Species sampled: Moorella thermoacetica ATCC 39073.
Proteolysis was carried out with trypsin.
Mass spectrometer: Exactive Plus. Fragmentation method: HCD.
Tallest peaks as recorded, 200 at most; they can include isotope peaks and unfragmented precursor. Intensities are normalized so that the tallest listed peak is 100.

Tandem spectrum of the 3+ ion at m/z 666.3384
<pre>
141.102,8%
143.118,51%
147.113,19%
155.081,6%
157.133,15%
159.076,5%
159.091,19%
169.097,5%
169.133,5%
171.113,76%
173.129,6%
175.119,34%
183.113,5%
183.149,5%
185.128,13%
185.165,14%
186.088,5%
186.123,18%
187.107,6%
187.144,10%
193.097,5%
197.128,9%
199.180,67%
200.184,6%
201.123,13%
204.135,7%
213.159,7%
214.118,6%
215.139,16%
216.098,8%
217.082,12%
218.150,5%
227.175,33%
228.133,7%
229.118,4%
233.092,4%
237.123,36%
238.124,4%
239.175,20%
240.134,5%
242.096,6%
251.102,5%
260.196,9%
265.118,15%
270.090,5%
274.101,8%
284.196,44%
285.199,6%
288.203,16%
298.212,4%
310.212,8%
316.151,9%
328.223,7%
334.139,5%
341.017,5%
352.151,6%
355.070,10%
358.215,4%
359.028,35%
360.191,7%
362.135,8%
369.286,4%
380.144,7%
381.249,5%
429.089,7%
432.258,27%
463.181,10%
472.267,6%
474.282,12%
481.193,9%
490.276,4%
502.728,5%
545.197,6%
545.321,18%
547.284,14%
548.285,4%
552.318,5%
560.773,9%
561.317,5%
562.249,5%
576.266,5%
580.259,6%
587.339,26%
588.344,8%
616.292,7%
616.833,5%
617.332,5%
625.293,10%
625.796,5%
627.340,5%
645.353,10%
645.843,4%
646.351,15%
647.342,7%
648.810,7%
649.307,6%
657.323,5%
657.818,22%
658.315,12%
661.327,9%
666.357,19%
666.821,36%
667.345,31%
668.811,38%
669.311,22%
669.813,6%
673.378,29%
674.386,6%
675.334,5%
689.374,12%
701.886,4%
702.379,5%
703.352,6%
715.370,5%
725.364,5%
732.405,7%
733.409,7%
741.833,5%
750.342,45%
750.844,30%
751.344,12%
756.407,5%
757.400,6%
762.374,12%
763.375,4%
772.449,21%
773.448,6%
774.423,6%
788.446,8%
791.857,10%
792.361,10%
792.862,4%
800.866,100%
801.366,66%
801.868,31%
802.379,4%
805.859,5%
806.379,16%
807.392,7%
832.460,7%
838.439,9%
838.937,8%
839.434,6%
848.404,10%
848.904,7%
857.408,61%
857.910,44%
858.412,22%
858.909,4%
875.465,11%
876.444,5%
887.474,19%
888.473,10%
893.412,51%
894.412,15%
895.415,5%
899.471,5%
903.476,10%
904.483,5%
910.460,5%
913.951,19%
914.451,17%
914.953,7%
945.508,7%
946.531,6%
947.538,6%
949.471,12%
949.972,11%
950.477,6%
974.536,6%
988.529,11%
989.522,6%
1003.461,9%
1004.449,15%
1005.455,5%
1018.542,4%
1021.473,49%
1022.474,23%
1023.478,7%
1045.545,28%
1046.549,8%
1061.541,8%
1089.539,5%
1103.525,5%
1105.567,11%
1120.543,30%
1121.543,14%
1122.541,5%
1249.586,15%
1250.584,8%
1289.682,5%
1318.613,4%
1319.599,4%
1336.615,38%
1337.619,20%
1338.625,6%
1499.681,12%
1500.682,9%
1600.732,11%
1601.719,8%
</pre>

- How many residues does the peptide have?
  Its length is 17 residues.

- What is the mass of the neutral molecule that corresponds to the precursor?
  That works out to 1995.993 Da: (m/z − 1.00728) × 3.

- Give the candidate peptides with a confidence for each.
  VAIITYSEVQSC(cam)VDREK
P(correct): 99%

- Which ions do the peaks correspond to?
  - a2, 143.118
- y1, 147.113
- int(AI-CO), 157.133
- b2, 171.113
- int(AI), 185.128
- int(IT-CO), 187.144
- int(IT-H2O), 197.128
- int(II-CO), 199.180
- int(II-CO) isotope, 200.184
- int(EV-CO), 201.123
- int(IT), 215.139
- int(QS), 216.098
- int(SE), 217.082
- int(II), 227.175
- int(VQ), 228.133
- int(EV), 229.118
- int(YS-H2O), 233.092
- int(TY-CO), 237.123
- int(TY-CO) isotope, 238.124
- int(YS), 251.102
- int(TY), 265.118
- b3, 284.196
- b3 isotope, 285.199
- int(AII), 298.212
- int(IIT-H2O), 310.212
- int(SEV), 316.151
- int(IIT), 328.223
- int(TYS-H2O), 334.139
- int(TYS), 352.151
- int(YSE-H2O), 362.135
- int(YSE), 380.144
- y3, 432.258
- int(TYSE), 481.193
- y8-NH3^2, 502.728
- y4, 547.284
- y4 isotope, 548.285
- y9^2, 560.773
- y10-H2O^2, 616.292
- y10^2, 625.293
- y10^2 isotope, 625.796
- y5, 646.351
- y11^2, 668.811
- y11^2 isotope, 669.311
- y11^2 2nd isotope, 669.813
- y12-NH3^2, 741.833
- y12^2, 750.342
- y12^2 isotope, 750.844
- y12^2 2nd isotope, 751.344
- y13-H2O^2, 791.857
- y13-H2O^2 isotope, 792.361
- y13-H2O^2 2nd isotope, 792.862
- y13^2, 800.866
- y13^2 isotope, 801.366
- y13^2 2nd isotope, 801.868
- y6, 806.379
- y14-H2O^2, 848.404
- y14-H2O^2 isotope, 848.904
- y14^2, 857.408
- y14^2 isotope, 857.910
- y14^2 2nd isotope, 858.412
- y14^2 3rd isotope, 858.909
- y7, 893.412
- y7 isotope, 894.412
- y7 2nd isotope, 895.415
- y15^2, 913.951
- y15^2 isotope, 914.451
- y15^2 2nd isotope, 914.953
- y16^2, 949.471
- y16^2 isotope, 949.972
- y16^2 2nd isotope, 950.477
- y8-H2O, 1003.461
- y8-NH3, 1004.449
- y8-NH3 isotope, 1005.455
- y8, 1021.473
- y8 isotope, 1022.474
- y8 2nd isotope, 1023.478
- y9, 1120.543
- y9 isotope, 1121.543
- y9 2nd isotope, 1122.541
- y10, 1249.586
- y10 isotope, 1250.584
- y11-H2O, 1318.613
- y11-NH3, 1319.599
- y11, 1336.615
- y11 isotope, 1337.619
- y11 2nd isotope, 1338.625
- y12, 1499.681
- y12 isotope, 1500.682
- y13, 1600.732

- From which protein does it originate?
  Monosaccharide ABC transporter substrate-binding protein, CUT2 family (Moth_0612, Q2RKU7), residues 178 to 194 (not unique: other genes encoding it, 2).

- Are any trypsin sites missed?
  Missed after R15; count 1.

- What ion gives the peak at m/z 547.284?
  Peak m/z 547.284 -> y4: the last 4 residues (DREK), charge 1+.

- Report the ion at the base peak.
  The peak at m/z 800.866 is assigned to y13^2, which represents the last 13 residues (TYSEVQSCVDREK), charge 2+.